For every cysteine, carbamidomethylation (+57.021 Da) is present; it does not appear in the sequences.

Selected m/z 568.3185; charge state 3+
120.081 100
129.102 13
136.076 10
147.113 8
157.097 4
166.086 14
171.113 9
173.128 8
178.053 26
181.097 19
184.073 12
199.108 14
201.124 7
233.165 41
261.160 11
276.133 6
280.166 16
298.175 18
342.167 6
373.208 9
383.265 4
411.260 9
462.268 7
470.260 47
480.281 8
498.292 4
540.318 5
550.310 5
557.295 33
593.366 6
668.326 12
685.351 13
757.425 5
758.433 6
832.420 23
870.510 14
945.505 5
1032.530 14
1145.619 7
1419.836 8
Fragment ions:
Imm-F	120.08
y4+	470.26
a2+	233.17
y5+	557.30
y7+	832.42
int(PT-H2O)	181.10
int(PTV)	298.18
int(PTV-H2O)	280.17
int(PT)	199.11
y9+	1032.53
y1-H2O+	129.10
y6+	685.35
y6-NH3+	668.33
b2+	261.16
y3+	373.21
int(PT-CO)	171.11
int(IPTV)	411.26
y1+	147.11
int(TV-CO)	173.13
y10+	1145.62
int(TV)	201.12
int(FQ)	276.13
b5-H2O+	540.32
y8+	945.51
int(PTVIS)	498.29
Top candidate: FIPTVISIFQSPPEK, probability 99%
PTMs: none | Monoisotopic mass: 1701.9342 Da | Precursor error: -0.3 ppm | Explained intensity: 77% | Backbone bonds with an ion: 10 of 14 | Measured neutral mass: 1701.934 Da

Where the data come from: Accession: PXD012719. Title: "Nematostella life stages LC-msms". The origin of the sample is Nematostella vectensis. The proteins had been digested by trypsin. Instrument for these spectra: Q Exactive. Note that fragments of known charge are reported as if singly charged.